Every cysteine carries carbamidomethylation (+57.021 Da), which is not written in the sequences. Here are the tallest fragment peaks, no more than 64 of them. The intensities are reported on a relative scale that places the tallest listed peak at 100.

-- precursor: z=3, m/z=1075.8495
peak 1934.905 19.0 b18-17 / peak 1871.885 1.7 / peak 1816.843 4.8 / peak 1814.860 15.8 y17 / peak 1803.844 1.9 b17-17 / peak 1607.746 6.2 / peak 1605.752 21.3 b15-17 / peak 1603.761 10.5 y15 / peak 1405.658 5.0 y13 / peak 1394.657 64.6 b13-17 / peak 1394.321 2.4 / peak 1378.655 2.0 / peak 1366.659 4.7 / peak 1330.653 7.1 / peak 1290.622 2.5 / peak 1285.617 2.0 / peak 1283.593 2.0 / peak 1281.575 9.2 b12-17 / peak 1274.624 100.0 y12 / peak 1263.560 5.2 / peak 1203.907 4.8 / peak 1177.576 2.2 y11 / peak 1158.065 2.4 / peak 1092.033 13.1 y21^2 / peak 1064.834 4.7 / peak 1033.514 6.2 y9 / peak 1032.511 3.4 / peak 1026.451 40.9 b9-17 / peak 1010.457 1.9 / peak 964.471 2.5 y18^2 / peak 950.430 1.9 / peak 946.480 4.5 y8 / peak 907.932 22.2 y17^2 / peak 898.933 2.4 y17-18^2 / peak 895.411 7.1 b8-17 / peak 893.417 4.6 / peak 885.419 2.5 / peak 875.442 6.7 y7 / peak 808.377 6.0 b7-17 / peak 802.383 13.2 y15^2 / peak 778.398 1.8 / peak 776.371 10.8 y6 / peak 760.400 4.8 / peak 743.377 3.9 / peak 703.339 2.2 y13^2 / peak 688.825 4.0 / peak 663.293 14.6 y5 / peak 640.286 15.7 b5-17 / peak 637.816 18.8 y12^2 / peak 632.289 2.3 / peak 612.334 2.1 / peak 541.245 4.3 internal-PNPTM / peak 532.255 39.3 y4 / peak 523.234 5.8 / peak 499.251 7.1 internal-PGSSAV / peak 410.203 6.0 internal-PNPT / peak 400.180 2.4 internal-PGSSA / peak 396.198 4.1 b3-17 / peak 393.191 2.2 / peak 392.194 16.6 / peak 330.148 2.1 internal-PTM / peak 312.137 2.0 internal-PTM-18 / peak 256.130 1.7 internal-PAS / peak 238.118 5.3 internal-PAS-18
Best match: QRQPM(+15.99)PASMPGTLPNPTMPGSSAVLMPMER [probable]
PTMs: oxidation on M5
Elemental formula: C135H225N39O42S5
Theoretical neutral mass: 3224.5273 Da
Precursor mass error: -0.2 ppm
Share of listed intensity explained: 82%
Bond coverage: 13 of 29
Taxon: Homo sapiens
Precursor neutral mass: 3224.527 Da

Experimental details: Sampled organism(s): Homo sapiens. Conditions of this sample: strain: U2OS; extract: His10-SUMO-2 conjugate purification (denaturing). Protease: trypsin. Which fragmentation method? HCD.